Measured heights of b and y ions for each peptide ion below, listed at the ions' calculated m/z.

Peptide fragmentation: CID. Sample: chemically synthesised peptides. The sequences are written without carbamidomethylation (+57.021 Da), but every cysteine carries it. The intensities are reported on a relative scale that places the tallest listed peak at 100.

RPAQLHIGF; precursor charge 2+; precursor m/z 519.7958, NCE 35
166.086 | 3 y1
223.108 | 6 y2
227.132 | 1 b4++
237.129 | 1 y4++
254.161 | 2 b2
283.674 | 1 b5++
325.198 | 1 b3
336.192 | 9 y3
352.204 | 100 b6++
393.219 | 1 y7++
408.746 | 54 b7++
437.256 | 49 b8++
441.745 | 1 y8++
453.257 | 6 b4
473.251 | 5 y4
566.341 | 24 b5
586.335 | 2 y5
703.400 | 50 b6
714.393 | 1 y6
785.430 | 2 y7
816.484 | 2 b7
873.505 | 1 b8
882.483 | 2 y8

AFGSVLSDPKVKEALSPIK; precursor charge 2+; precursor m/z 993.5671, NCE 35
357.250 | 6 y3
363.166 | 1 b4
444.282 | 9 y4
462.235 | 2 b5
492.808 | 1 y9++
551.301 | 1 b11++
556.856 | 1 y10++
557.366 | 6 y5
575.319 | 2 b6
605.382 | 6 y11++
615.348 | 1 b12++
628.403 | 7 y6
662.351 | 1 b7
679.869 | 1 b13++
706.411 | 2 y13++
715.388 | 1 b14++
757.445 | 3 y7
762.953 | 5 y14++
771.930 | 1 b15++
777.378 | 12 b8
812.488 | 5 y15++
815.446 | 2 b16++
856.004 | 3 y16++
863.972 | 1 b17++
874.430 | 1 b9
884.514 | 11 y17++
885.540 | 7 y8
920.514 | 5 b18++
958.049 | 3 y18++
984.609 | 10 y9
1002.525 | 1 b10
1101.594 | 3 b11
1112.704 | 1 y10
1209.757 | 100 y11
1229.689 | 2 b12
1324.783 | 11 y12
1358.731 | 3 b13
1411.816 | 20 y13
1429.769 | 1 b14
1524.900 | 11 y14
1542.853 | 7 b15
1623.968 | 1 y15
1629.885 | 10 b16
1711.000 | 1 y16
1726.937 | 1 b17
1768.021 | 1 y17
1840.021 | 1 b18

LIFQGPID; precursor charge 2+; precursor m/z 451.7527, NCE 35
134.045 | 17 y1
227.175 | 12 b2
247.129 | 60 y2
344.182 | 4 y3
374.244 | 24 b3
401.203 | 4 y4
502.302 | 3 b4
529.262 | 19 y5
559.324 | 4 b5
656.377 | 34 b6
676.330 | 12 y6
769.461 | 100 b7
789.414 | 12 y7